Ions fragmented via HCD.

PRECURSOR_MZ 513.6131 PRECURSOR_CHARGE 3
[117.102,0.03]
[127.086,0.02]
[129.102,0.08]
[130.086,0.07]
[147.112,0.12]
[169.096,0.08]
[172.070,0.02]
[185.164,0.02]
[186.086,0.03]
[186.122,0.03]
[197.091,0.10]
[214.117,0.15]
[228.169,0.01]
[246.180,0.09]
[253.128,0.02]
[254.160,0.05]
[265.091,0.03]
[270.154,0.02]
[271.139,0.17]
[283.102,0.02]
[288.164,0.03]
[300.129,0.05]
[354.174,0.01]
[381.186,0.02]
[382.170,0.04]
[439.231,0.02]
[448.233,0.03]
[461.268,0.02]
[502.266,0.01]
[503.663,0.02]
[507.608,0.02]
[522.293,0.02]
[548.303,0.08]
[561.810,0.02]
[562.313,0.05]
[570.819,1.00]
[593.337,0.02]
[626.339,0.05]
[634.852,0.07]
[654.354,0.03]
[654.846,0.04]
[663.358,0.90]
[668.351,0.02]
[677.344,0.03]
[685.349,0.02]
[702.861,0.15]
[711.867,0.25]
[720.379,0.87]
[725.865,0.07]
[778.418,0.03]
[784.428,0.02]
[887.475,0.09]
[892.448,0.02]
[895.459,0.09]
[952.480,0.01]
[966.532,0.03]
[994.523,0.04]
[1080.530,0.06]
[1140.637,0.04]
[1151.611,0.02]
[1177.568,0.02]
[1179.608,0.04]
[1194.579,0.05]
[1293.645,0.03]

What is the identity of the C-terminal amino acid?
That is lysine (K).

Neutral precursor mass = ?
1537.817 Da, i.e. (m/z − 1.00728) × 3.

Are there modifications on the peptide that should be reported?
No modifications to list.

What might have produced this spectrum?
VNGQPRPLESSQVK - firm

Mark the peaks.
147.112 (y(1)), 246.180 (y(2)), 461.268 (y(4)), 548.303 (y(5)), 677.344 (y(6)), 887.475 (y(8)), 522.293 (y(9) 2+), 1140.637 (y(10)), 570.819 (y(10) 2+), 634.852 (y(11) 2+), 663.358 (y(12) 2+), 720.379 (y(13) 2+), 214.117 (b(2)), 271.139 (b(3)), 1293.645 (b(12)), 129.102 (y(1)-H2O), 130.086 (y(1)-NH3), 228.169 (y(2)-H2O), 561.810 (y(10)-H2O 2+), 626.339 (y(11)-NH3 2+), 654.354 (y(12)-H2O 2+), 654.846 (y(12)-NH3 2+), 711.867 (y(13)-NH3 2+), 197.091 (b(2)-NH3), 253.128 (b(3)-H2O), 381.186 (b(4)-H2O), 382.170 (b(4)-NH3), 186.122 (a(2)), 507.608 (precursor-H2O 3+), 172.070 (int(NG)), 186.086 (int(GQ)), 254.160 (int(PR)), 300.129 (int(NGQ)), 593.337 (int(PRPLE))

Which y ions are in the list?
y1, y2, y4, y5, y6, y8, y9, y10, y11, y12 and y13.